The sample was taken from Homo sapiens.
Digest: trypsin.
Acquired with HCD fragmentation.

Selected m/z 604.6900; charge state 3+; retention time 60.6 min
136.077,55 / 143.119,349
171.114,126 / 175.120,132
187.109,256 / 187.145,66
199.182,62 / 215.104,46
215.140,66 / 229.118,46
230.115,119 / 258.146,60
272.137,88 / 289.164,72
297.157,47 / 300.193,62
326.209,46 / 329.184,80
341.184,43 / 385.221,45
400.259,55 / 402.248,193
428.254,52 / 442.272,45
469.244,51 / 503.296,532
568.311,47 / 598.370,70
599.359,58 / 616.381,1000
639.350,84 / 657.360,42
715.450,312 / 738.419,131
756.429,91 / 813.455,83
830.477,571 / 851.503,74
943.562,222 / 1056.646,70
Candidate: GLSGLTQVLLN(deam)VLTLNR (fairly high)
Modified residues: deamidation on N11; Theoretical neutral mass: 1811.0516 Da; Organism: Homo sapiens; Observed mass: 1811.048 Da; Order not fixed by the main ion series: G1-L2, G4-L5, T6-Q7
Assignments:
136.077,55 (?) / 143.119,349 (a2+)
171.114,126 (b2+) / 175.120,132 (y1+)
187.109,256 (int(N(deam)V-CO)) / 187.145,66 (int(LT-CO))
199.182,62 (?) / 215.104,46 (int(N(deam)V))
215.140,66 (int(LT)) / 229.118,46 (int(LN(deam)))
230.115,119 (int(TQ)) / 258.146,60 (b3+)
272.137,88 (y2-NH3+) / 289.164,72 (y2+)
297.157,47 (b4-H2O+) / 300.193,62 (?)
326.209,46 (?) / 329.184,80 (int(TQV))
341.184,43 (?) / 385.221,45 (y3-NH3+)
400.259,55 (a5+) / 402.248,193 (y3+)
428.254,52 (b5+) / 442.272,45 (int(LTQV))
469.244,51 (?) / 503.296,532 (y4+)
568.311,47 (?) / 598.370,70 (y5-H2O+)
599.359,58 (y5-NH3+) / 616.381,1000 (y5+)
639.350,84 (b7-H2O+) / 657.360,42 (b7+)
715.450,312 (y6+) / 738.419,131 (b8-H2O+)
756.429,91 (b8+) / 813.455,83 (y7-NH3+)
830.477,571 (y7+) / 851.503,74 (b9-H2O+)
943.562,222 (y8+) / 1056.646,70 (y9+)